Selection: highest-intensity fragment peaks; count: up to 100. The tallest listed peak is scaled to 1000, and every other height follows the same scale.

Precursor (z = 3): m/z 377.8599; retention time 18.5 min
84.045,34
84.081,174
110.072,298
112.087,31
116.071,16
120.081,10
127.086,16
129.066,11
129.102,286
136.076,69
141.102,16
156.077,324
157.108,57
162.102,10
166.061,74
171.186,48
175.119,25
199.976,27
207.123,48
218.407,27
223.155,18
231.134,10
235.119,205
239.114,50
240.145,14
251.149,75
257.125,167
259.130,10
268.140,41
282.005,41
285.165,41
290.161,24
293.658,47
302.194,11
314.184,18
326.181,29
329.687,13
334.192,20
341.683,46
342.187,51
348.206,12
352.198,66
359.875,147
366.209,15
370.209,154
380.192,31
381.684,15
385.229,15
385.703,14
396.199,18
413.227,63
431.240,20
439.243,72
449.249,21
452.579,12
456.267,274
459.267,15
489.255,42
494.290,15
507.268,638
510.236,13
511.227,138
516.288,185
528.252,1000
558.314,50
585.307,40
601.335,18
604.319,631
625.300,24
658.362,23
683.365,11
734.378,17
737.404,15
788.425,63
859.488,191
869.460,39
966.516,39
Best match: RQQDPHLTH
Reliability: 99%
Competing matches: -
Modified residues: none
Chemical formula: C47H74N18O15
Monoisotopic mass: 1130.5581 Da
Backbone bonds with an ion: 7 of 8
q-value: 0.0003
Protein: Leukocyte receptor cluster member 1 (LENG1, Q96BZ8)
Species: Homo sapiens
Measured neutral mass: 1130.558 Da
Residues whose order the peaks leave open: R1-Q2
Ion assignments: imm(Q-NH3) 84.045; imm(H) 110.072; imm(R-NH3) 112.087; y2²⁺ 129.066; y1 156.077; PH-CO internal 207.123; HL-CO internal 223.155; PH internal 235.119; y2-H2O 239.114; HL internal 251.149; y2 257.125; b2-NH3 268.140; b2 285.165; y5-H2O²⁺ 293.658; y3-H2O 352.198; y3 370.209; b6²⁺ 381.684; a3 385.229; b3-NH3 396.199; b3 413.227; PHLT internal 449.249; y4-H2O 489.255; y4 507.268; b4-H2O 510.236; b4-NH3 511.227; b4 528.252; y5 604.319; b5 625.300

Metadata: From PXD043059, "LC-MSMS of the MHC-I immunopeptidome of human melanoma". The sample originates from Homo sapiens. No protease was used to prepare these peptides. Tandem mass spectra were obtained on orbitrap.